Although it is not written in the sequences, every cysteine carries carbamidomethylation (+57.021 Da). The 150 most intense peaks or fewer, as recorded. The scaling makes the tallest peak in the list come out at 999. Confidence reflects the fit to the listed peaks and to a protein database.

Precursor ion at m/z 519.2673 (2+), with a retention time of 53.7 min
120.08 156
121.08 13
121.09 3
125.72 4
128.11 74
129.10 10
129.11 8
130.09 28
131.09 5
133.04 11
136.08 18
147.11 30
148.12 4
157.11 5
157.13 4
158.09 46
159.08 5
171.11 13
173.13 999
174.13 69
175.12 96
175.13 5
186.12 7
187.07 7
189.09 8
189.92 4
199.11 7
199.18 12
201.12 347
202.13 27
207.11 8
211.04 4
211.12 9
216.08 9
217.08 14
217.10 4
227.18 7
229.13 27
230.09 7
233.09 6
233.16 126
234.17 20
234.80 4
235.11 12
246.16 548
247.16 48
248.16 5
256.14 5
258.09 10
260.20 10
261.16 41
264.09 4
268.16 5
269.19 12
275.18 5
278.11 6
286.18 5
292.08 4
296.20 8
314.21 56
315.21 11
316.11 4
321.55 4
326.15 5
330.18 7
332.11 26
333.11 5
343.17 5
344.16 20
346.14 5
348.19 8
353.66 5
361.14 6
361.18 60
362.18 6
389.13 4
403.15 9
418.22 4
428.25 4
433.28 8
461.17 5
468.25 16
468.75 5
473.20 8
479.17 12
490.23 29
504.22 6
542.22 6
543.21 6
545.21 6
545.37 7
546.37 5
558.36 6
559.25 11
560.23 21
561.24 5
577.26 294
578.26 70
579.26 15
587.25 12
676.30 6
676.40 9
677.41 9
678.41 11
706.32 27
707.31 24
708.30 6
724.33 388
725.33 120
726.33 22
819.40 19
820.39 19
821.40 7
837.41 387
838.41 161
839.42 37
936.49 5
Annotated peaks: 175.12 [y1]; 246.16 [y2]; 361.18 [y3]; 490.23 [y4]; 577.26 [y5]; 724.33 [y6]; 837.41 [y7]; 201.12 [b2]; 314.21 [b3]; 157.11 [y1-H2O]; 158.09 [y1-NH3]; 229.13 [y2-NH3]; 343.17 [y3-H2O]; 344.16 [y3-NH3]; 473.20 [y4-NH3]; 559.25 [y5-H2O]; 560.23 [y5-NH3]; 706.32 [y6-H2O]; 707.31 [y6-NH3]; 353.66 [y6-H2O²⁺]; 819.40 [y7-H2O]; 296.20 [b3-H2O]; 173.13 [a2]; 159.08 [internal DA-CO]; 187.07 [internal DA]; 189.09 [internal SE-CO]; 199.18 [internal IL-CO]; 207.11 [internal FS-CO]; 217.08 [internal SE]; 217.10 [internal FS-H2O]; 227.18 [internal IL]; 233.16 [internal LF-CO]; 235.11 [internal FS]; 261.16 [internal LF]; 330.18 [internal LFS-H2O]; 332.11 [internal SED]; 348.19 [internal LFS]; 403.15 [internal SEDA]; 479.17 [internal FSED]; 120.08 [immonium F]; 121.08 [immonium F 13C]; 174.13 [a2 13C]; 202.13 [b2 13C]; 234.17 [internal LF-CO 13C]; 247.16 [y2 13C]; 248.16 [y2 13C2]; 315.21 [b3 13C]; 333.11 [internal SED 13C]; 362.18 [y3 13C]; 561.24 [y5-NH3 13C]; 578.26 [y5 13C]; 579.26 [y5 13C2]; 708.30 [y6-NH3 13C]; 725.33 [y6 13C]; 726.33 [y6 13C2]; 838.41 [y7 13C]; 839.42 [y7 13C2]
Best match: SILFSEDAR, 0.99
PTMs: none | Error: +1.1 ppm | Backbone bonds with an ion: 7 of 8

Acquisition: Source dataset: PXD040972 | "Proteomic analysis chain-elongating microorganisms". A chain-elongating enrichment culture dominated by Clostridium kluyveri was grown in batch bioreactors with ethanol as the only substrate (or with added acetate or butyrate) to test whether the catabolic stoichiometry shifts, for example to direct ethanol-to-hexanoate conversion. Whole-cell shotgun proteomics compared biomass from the inoculum with samples taken at the start of later metabolic phases of the ethanol-only batch, each injected in technical replicate. Sample conditions: organism: Clostridium kluyveri-dominated enrichment culture; material: cell pellet; medium: mineral medium. Protease for the digest: trypsin. Tandem mass spectra were obtained on Q Exactive by means of HCD fragmentation.